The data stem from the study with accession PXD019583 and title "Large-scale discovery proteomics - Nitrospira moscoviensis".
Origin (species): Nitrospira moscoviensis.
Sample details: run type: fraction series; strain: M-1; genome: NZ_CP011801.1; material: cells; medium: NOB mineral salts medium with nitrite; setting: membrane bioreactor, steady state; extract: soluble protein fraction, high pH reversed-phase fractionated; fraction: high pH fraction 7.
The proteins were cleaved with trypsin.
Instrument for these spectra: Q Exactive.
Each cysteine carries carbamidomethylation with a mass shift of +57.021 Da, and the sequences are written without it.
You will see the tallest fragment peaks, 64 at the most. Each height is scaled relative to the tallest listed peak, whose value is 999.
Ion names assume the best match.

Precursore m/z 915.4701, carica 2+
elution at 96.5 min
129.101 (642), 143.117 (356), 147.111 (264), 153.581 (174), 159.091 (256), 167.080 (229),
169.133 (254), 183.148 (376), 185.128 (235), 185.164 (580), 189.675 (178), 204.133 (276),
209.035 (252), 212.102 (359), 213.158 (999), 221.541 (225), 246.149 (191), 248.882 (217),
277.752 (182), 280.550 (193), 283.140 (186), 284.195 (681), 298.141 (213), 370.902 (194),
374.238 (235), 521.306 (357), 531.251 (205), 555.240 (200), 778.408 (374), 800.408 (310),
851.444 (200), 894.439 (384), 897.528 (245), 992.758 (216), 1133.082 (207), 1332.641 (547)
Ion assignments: 147.111: y1+ +K; 204.133: y2+ +G; 374.238: y4+ +GL; 521.306: y5+ +F; 1332.641: y12+; 213.158: b2+ +VL; 284.195: b3+ +A; 129.101: y1-H2O+; 185.164: a2+; 185.128: int LA; 212.102: int PN; 555.240: int PNDEV; 159.091: imm. W
Potential peptides:
#1 VLAVDPNDEVAWFGLGK, 90%
Modified residues: none; Error: -5.6 ppm; Matched intensity: 50%; Bond coverage: 7 of 16; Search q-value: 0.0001; Protein: Uncharacterized protein (NITMOv2_3600, A0A0K2GHA6); Species: Nitrospira moscoviensis; Order taken from the database: V1-L2, V4-D5, P6-W12, G14-L15